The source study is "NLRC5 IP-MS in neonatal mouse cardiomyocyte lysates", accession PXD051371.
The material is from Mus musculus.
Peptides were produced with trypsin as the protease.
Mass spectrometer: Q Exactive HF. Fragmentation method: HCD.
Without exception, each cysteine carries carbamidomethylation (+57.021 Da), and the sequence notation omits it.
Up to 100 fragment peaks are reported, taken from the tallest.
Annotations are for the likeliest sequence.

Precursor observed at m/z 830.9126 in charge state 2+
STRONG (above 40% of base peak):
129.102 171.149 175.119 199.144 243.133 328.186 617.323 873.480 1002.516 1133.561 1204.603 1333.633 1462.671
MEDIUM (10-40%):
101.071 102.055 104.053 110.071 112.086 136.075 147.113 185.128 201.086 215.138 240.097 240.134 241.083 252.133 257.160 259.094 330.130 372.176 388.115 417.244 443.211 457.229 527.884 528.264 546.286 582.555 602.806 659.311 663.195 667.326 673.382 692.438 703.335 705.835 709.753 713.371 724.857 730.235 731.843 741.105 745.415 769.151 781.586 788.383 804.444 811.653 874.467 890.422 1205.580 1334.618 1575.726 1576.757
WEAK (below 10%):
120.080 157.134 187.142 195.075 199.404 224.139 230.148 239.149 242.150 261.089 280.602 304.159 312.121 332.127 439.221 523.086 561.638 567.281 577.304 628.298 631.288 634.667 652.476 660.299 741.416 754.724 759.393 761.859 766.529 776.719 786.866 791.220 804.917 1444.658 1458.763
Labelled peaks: no assignments
Best match: no confident match
Measured neutral mass: 1659.811 Da